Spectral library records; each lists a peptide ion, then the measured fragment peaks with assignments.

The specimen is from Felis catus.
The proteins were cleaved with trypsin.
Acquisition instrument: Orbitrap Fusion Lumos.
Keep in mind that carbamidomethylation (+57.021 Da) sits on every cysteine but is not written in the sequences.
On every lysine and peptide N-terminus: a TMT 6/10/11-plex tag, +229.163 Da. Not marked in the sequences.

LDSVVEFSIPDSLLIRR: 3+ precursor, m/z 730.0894
mz: 110.071, int: 22
mz: 120.081, int: 65 imm(F)
mz: 136.076, int: 16
mz: 175.119, int: 48 y1
mz: 230.170, int: 45 whole tag
mz: 298.140, int: 27
mz: 376.276, int: 37
mz: 379.256, int: 100 y6^2+
mz: 444.762, int: 15
mz: 458.281, int: 14 b2
mz: 485.296, int: 62 y8^2+
mz: 544.228, int: 13
mz: 545.313, int: 17 b3
mz: 600.355, int: 18
mz: 644.381, int: 66 b4
mz: 691.400, int: 17
mz: 692.399, int: 24
mz: 702.441, int: 28
mz: 724.089, int: 29 prec-H2O^3+
mz: 743.450, int: 78 b5
mz: 757.504, int: 28 y6
mz: 795.471, int: 25
mz: 804.448, int: 30
mz: 805.482, int: 18
mz: 806.489, int: 18
mz: 813.483, int: 22
mz: 872.492, int: 91 b6
mz: 876.962, int: 14
mz: 905.526, int: 17
mz: 906.533, int: 31
mz: 907.535, int: 36
mz: 909.547, int: 13
mz: 952.556, int: 41 y8-NH3
mz: 969.584, int: 42 y8
mz: 1007.569, int: 14 b16^2+
mz: 1015.571, int: 19
mz: 1017.074, int: 22
mz: 1019.562, int: 33 b7
mz: 1088.582, int: 45 b8-H2O
mz: 1106.593, int: 25 b8
Match confidence: near certain, 99%

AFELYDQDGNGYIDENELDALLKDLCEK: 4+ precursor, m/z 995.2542
mz: 136.075, int: 38 imm(Y)
mz: 175.632, int: 12
mz: 212.100, int: 11
mz: 223.371, int: 11
mz: 230.170, int: 38 whole tag
mz: 244.093, int: 17 DQ internal
mz: 342.095, int: 13
mz: 376.275, int: 23 y1
mz: 399.602, int: 11
mz: 564.891, int: 12
mz: 577.319, int: 62 b3
mz: 586.376, int: 12 LKD internal
mz: 625.861, int: 24 y6^2+
mz: 665.350, int: 21 y3
mz: 682.406, int: 17 y7^2+
mz: 690.402, int: 70 b4
mz: 711.824, int: 14
mz: 720.337, int: 40
mz: 720.838, int: 40
mz: 738.945, int: 15 y8^2+
mz: 774.466, int: 39 y9^2+
mz: 774.966, int: 50 y9^2+ M+1
mz: 853.466, int: 55 b5
mz: 888.521, int: 40 y11^2+
mz: 968.495, int: 69 b6
mz: 1010.064, int: 14 y13^2+
mz: 1065.575, int: 14 y14-H2O^2+
mz: 1074.585, int: 20 y14^2+
mz: 1096.550, int: 17 b7
mz: 1132.098, int: 49 y15^2+
mz: 1132.600, int: 100 y15^2+ M+1
mz: 1147.646, int: 13
mz: 1184.669, int: 14
mz: 1188.644, int: 29 y16^2+
mz: 1189.143, int: 63 y16^2+ M+1
mz: 1211.572, int: 24 b8
mz: 1270.667, int: 15
mz: 1299.176, int: 21
mz: 1371.486, int: 13
mz: 1420.395, int: 13
Match confidence: near certain, 99%

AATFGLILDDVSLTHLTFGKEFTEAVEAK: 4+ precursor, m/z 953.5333
mz: 110.071, int: 20 imm(H)
mz: 178.241, int: 12
mz: 230.170, int: 30 whole tag
mz: 376.276, int: 19 y1
mz: 447.314, int: 21 y2
mz: 452.280, int: 24
mz: 473.293, int: 11 b3
mz: 576.356, int: 23 y3
mz: 675.425, int: 15 y4
mz: 677.382, int: 43 b5
mz: 722.402, int: 15 y15^3+
mz: 746.462, int: 17 y5
mz: 762.467, int: 14 a6
mz: 790.387, int: 12
mz: 790.466, int: 100 b6
mz: 833.977, int: 26 y11^2+
mz: 878.496, int: 9
mz: 883.489, int: 17 b15-H2O^2+
mz: 892.497, int: 9 b15^2+
mz: 896.995, int: 12
mz: 903.550, int: 60 b7
mz: 907.508, int: 32 y12^2+
mz: 949.031, int: 29 b16^2+
mz: 958.032, int: 92 y13^2+
mz: 976.546, int: 12 y7
mz: 1005.559, int: 10 y14-H2O^2+
mz: 1014.575, int: 76 y14^2+
mz: 1016.639, int: 13 b8
mz: 1022.549, int: 11 b24^3+
mz: 1083.104, int: 66 y15^2+
mz: 1123.621, int: 9 y8
mz: 1124.614, int: 10 y16-H2O^2+
mz: 1131.661, int: 16 b9
mz: 1133.626, int: 37 y16^2+
mz: 1219.338, int: 21
mz: 1233.683, int: 33 y18^2+
mz: 1246.689, int: 38 b10
mz: 1345.752, int: 11 b11
mz: 1398.246, int: 16 y21^2+
mz: 1454.793, int: 9 y22^2+
Match confidence: near certain, 99%

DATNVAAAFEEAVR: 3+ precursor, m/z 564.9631
mz: 102.054, int: 3 imm(E)
mz: 110.071, int: 4
mz: 115.086, int: 3
mz: 120.080, int: 18 imm(F)
mz: 175.118, int: 11 y1
mz: 191.117, int: 3
mz: 230.169, int: 8 whole tag
mz: 250.139, int: 7
mz: 274.187, int: 4 y2
mz: 277.117, int: 4 FE internal
mz: 307.160, int: 6
mz: 345.196, int: 5 b1
mz: 345.223, int: 8 y3
mz: 365.699, int: 16
mz: 376.275, int: 10
mz: 401.217, int: 11
mz: 416.233, int: 7 b2
mz: 447.312, int: 3
mz: 468.244, int: 5
mz: 474.266, int: 13 y4
mz: 477.197, int: 3 AFEE internal
mz: 499.270, int: 7 b3-H2O
mz: 517.281, int: 9 b3
mz: 587.320, int: 5
mz: 603.311, int: 20 y5
mz: 613.312, int: 4 b4-H2O
mz: 631.323, int: 100 b4
mz: 632.845, int: 3
mz: 702.396, int: 5 a5
mz: 730.391, int: 27 b5
mz: 750.376, int: 26 y6
mz: 773.386, int: 6
mz: 801.427, int: 12 b6
mz: 821.412, int: 23 y7
mz: 872.464, int: 5 b7
mz: 887.428, int: 16
mz: 892.449, int: 35 y8
mz: 900.459, int: 6
mz: 943.507, int: 4 b8
mz: 963.485, int: 17 y9
Match confidence: near certain, 99%

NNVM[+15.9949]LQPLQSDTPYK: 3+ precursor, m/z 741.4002
mz: 101.071, int: 13 imm(Q)
mz: 110.071, int: 23
mz: 120.081, int: 18
mz: 122.513, int: 11
mz: 124.087, int: 16
mz: 136.075, int: 17 imm(Y)
mz: 158.086, int: 11
mz: 159.905, int: 12
mz: 175.119, int: 22
mz: 178.236, int: 100
mz: 183.149, int: 15
mz: 185.276, int: 11
mz: 208.571, int: 11
mz: 230.170, int: 73 whole tag
mz: 248.181, int: 23
mz: 249.125, int: 13
mz: 251.175, int: 14
mz: 258.725, int: 12
mz: 299.061, int: 15
mz: 336.469, int: 12
mz: 352.684, int: 23
mz: 362.337, int: 14
mz: 376.276, int: 39 y1
mz: 449.236, int: 16
mz: 470.762, int: 21
mz: 501.601, int: 18
mz: 505.319, int: 16
mz: 557.325, int: 18 b3
mz: 576.835, int: 14
mz: 636.393, int: 33 y3
mz: 704.363, int: 36 b4
mz: 709.876, int: 21
mz: 719.894, int: 25
mz: 737.431, int: 15
mz: 852.468, int: 16 y5
mz: 881.503, int: 15 b6-CH4SO
mz: 908.436, int: 17
mz: 939.497, int: 16 y6
mz: 945.504, int: 42 b6
mz: 1032.580, int: 17
Match confidence: near certain, 99%